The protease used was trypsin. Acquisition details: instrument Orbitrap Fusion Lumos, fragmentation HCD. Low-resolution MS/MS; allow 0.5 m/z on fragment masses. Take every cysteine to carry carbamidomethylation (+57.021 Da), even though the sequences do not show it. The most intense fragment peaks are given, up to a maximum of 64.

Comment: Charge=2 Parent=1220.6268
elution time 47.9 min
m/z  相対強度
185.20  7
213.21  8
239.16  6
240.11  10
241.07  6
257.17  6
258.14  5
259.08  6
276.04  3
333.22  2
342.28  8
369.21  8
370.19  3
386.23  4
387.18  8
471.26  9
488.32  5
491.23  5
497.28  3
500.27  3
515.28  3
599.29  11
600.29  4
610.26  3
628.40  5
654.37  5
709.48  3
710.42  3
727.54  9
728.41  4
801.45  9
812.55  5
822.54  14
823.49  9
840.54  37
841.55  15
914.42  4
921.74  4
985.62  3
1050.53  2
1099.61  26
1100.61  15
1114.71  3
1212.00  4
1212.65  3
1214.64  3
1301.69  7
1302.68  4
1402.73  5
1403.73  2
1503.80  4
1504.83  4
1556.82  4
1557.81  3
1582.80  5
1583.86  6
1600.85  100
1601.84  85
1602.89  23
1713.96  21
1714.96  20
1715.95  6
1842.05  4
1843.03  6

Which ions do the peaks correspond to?
y3 at 333.22 | y5 at 491.23 | y6 at 654.37 | y7 at 801.45 | y8 at 914.42 | y10 at 1099.61 | y11 at 1214.64 | y12 at 1301.69 | y13 at 1402.73 | y14 at 1503.80 | y15 at 1600.85 | y16 at 1713.96 | y17 at 1842.05 | y17++ at 921.74 | y18++ at 985.62 | y20++ at 1114.71 | b2 at 213.21 | b3 at 342.28 | b4 at 471.26 | b5 at 599.29 | b6 at 727.54 | b7 at 840.54 | y15-H2O at 1582.80 | y15-NH3 at 1583.86 | b6-H2O at 709.48 | b6-NH3 at 710.42 | b7-H2O at 822.54 | a2 at 185.20 | a7 at 812.55 | b5 isotope at 600.29 | b6 isotope at 728.41 | b7 isotope at 841.55 | y10 isotope at 1100.61 | y12 isotope at 1302.68 | y13 isotope at 1403.73 | y14 isotope at 1504.83 | y15 isotope at 1601.84 | y16 isotope at 1714.96

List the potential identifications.
LVEEQKLPTTSDGQLFYGTGTR, 99%

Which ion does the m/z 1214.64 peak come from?
m/z 1214.64 = y11; the last 11 residues (DGQLFYGTGTR), charge 1+.

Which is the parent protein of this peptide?
NADH dehydrogenase [ubiquinone] 1 alpha subcomplex assembly factor 3 (Tb11.01.1500, Q383V4), residues 94 to 115.

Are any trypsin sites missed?
n = 1; after K6.

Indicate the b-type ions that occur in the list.
b2, b3, b4, b5, b6 and b7.